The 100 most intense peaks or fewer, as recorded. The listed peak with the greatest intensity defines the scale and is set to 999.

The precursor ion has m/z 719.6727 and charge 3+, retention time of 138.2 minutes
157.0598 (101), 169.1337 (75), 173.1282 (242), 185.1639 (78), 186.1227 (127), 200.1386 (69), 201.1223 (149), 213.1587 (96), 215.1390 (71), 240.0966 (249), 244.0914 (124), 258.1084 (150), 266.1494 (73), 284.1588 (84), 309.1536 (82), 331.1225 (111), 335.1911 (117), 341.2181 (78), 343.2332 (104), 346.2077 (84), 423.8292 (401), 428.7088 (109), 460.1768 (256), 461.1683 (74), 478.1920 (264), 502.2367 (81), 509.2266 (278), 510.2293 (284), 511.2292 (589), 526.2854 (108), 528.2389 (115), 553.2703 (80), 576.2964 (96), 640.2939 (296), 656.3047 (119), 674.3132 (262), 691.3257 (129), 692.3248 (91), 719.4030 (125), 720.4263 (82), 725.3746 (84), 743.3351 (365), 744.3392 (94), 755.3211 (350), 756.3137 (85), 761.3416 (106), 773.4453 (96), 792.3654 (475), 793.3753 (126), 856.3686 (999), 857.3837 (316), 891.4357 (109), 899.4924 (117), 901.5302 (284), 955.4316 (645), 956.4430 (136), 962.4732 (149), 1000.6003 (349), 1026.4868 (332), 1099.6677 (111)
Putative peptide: QDSFPVSLEQAVTDSAM[+15.9949]TSK
Probability correct: 99%
Formula: C90H145N23O36S
Calculated mass: 2155.9943 Da
Matched intensity: 61%
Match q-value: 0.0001
Peak assignments: 173.13 -> SL-CO internal, 201.12 -> SL internal, 240.10 -> EQ-H2O internal, 244.09 -> b2+, 258.11 -> EQ internal, 266.15 -> PVS-H2O internal, 284.16 -> PVS internal, 331.12 -> b3+, 335.19 -> y3+, 460.18 -> b4-H2O+, 461.17 -> b4-NH3+, 478.19 -> b4+, 526.29 -> PVSLE internal, 553.27 -> y5+, 576.30 -> y6-CH4SO+, 640.29 -> y6+, 656.30 -> b6-H2O+, 674.31 -> b6+, 691.33 -> y7-CH4SO+, 692.32 -> y7-CH4SO+ 13C, 743.34 -> b7-H2O+, 744.34 -> b7-H2O+ 13C, 755.32 -> y7+, 761.34 -> b7+, 792.37 -> y8-CH4SO+, 793.38 -> y8-CH4SO+ 13C, 856.37 -> y8+, 891.44 -> y9-CH4SO+, 955.43 -> y9+, 956.44 -> y9+ 13C, 962.47 -> y10-CH4SO+, 1026.49 -> y10+

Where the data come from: The study covers Macaca mulatta and Rattus norvegicus. Recorded for this sample: material: dorsolateral prefrontal cortex; time: 7 years of age; age group: young; extract: heat-stable fraction, total lysate (unenriched). Digestion protease: trypsin. The measurements were made on Q Exactive.